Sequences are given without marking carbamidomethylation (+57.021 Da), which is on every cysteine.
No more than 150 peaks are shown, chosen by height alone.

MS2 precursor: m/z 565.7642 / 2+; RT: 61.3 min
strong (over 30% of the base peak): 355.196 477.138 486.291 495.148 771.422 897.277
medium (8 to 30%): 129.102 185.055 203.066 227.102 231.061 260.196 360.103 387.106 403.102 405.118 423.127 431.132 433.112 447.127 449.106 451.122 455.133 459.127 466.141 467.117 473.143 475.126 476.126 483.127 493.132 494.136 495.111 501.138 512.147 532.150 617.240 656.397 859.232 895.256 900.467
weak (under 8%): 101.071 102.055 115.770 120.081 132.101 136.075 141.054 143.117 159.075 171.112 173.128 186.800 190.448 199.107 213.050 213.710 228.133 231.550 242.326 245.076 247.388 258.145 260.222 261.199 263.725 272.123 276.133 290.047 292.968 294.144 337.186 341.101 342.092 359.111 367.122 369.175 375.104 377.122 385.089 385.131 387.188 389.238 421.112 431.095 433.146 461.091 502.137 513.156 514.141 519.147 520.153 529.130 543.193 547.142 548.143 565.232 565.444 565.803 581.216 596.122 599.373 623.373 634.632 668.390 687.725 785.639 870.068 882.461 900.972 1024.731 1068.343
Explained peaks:
y1 132.101
y2 260.196
y3 389.238
y4 486.291
y5 599.373
y6 656.397
y7 771.422
y8 900.467
b2 231.061
b3 360.103
b4 475.126
b5 532.150
y8-H2O 882.461
b2-H2O 213.050
b3-H2O 342.092
b5-H2O 514.141
a2 203.066
int. PEK-H2O 337.186
int. PEK 355.196
E immonium 102.055
y2 M+1 261.199
ID: DDEDGLPEKL [0.99]
Modifications: none
Formula: C47H75N11O21
Calculated mass: 1129.5139 Da
Error: -0.0 ppm
Share of listed intensity explained: 31%
Precursor neutral mass: 1129.514 Da
Order taken from the database: none

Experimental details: This one is from Homo sapiens. A protease was not used on the sample before the peptides were measured. For these measurements the instrument was Orbitrap Fusion Lumos.